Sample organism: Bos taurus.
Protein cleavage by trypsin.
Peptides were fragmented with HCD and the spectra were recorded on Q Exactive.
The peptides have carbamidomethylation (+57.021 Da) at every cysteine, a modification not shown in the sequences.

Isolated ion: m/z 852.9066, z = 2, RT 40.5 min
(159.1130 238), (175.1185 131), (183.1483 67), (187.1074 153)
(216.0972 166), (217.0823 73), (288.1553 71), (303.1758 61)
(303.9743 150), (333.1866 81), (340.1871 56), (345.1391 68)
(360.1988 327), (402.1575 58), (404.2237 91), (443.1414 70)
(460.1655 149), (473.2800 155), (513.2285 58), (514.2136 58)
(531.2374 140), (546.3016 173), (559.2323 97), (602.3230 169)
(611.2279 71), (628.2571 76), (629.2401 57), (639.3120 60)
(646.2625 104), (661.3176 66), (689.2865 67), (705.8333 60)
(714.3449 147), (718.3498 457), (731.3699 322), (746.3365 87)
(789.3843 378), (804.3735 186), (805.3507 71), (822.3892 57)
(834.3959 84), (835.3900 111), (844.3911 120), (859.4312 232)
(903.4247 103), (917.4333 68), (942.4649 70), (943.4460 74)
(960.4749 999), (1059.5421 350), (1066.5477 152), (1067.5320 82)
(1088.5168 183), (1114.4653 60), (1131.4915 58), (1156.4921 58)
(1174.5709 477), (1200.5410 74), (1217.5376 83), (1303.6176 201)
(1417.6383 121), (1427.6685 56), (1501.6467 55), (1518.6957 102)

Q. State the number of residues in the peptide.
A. 16 residues in total.

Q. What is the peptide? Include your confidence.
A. SVTNEDVTQEELGGAR
Reliability: firm, 99%

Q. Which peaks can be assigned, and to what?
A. y1 (175.1185) | y3 (303.1758) | y4 (360.1988) | y5 (473.2800) | y6 (602.3230) | y7 (731.3699) | y8 (859.4312) | y9 (960.4749) | y10 (1059.5421) | y11 (1174.5709) | y12 (1303.6176) | y13 (1417.6383) | y14 (1518.6957) | b2 (187.1074) | b3 (288.1553) | b5 (531.2374) | b6 (646.2625) | y7-NH3 (714.3449) | y9-H2O (942.4649) | y9-NH3 (943.4460) | y14-NH3 (1501.6467) | b5-H2O (513.2285) | b5-NH3 (514.2136) | b6-H2O (628.2571) | b6-NH3 (629.2401) | a2 (159.1130) | precursor-NH3²⁺ (844.3911) | internal-TN (216.0972) | internal-TNE (345.1391) | internal-TNED (460.1655)
Looks chimeric with: SEGQLNGETNTPIEGNQAGDAAASAR/3 at m/z 853.40, with b2 (217.0823) | y3 (333.1866) | y4 (404.2237) | y6 (546.3016) | y8 (718.3498) | y9 (789.3843) | b11 (1131.4915)